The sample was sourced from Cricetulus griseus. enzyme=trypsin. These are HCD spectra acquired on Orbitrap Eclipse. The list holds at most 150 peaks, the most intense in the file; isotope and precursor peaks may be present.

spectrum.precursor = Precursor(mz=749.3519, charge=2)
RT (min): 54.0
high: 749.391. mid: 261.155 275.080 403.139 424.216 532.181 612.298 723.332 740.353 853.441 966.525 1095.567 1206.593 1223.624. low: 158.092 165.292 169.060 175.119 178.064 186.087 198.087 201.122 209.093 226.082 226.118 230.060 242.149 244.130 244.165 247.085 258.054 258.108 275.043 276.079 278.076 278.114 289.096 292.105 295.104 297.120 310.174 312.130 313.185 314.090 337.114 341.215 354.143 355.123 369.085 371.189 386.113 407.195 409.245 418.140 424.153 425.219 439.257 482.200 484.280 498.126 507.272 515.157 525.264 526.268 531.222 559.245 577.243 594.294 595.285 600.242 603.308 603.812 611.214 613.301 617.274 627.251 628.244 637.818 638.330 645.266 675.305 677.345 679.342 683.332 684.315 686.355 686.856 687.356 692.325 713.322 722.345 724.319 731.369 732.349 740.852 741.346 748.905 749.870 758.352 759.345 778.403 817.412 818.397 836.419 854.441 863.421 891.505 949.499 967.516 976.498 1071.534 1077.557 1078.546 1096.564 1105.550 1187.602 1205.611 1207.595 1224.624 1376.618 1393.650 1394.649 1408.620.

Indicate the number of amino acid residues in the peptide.
The peptide is 12 residues long.

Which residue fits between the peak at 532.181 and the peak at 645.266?
Spacing 113.085 -> leucine or isoleucine (L/I), residue mass 113.084.

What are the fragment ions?
mz,ion
242.149,int LQ
244.130,y2-NH3
247.085,a2
258.054,b2-NH3
258.108,int QE
261.155,y2
275.080,b2
278.114,int YN
289.096,int C(+57.02)Q
371.189,int QEL
386.113,b3-NH3
403.139,b3
407.195,y3-NH3
418.140,int C(+57.02)QE
424.216,y3
425.219,y3 iso1
515.157,b4-NH3
525.264,y4
526.268,y4 iso1
531.222,int C(+57.02)QEL
532.181,b4
603.308,y10-H2O 2+
603.812,y10-H2O 2+ iso1
612.298,y5
613.301,y5 iso1
617.274,a5
627.251,b5-H2O
628.244,b5-NH3
645.266,b5
683.332,y11-H2O 2+
692.325,y11 2+
722.345,y6-H2O
723.332,y6-NH3
740.353,y6
758.352,b6
836.419,y7-NH3
853.441,y7
854.441,y7 iso1
949.499,y8-NH3
966.525,y8
1077.557,y9-H2O
1078.546,y9-NH3
1095.567,y9
1096.564,y9 iso1
1205.611,y10-H2O
1206.593,y10-NH3
1207.595,y10-NH3 iso1
1223.624,y10
1224.624,y10 iso1

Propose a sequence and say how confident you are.
NC(+57.02)QELLQSTYNK - 99%

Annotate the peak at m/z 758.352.
The signal at m/z 758.352 corresponds to b6, namely the first 6 residues (NCQELL), charge 1+.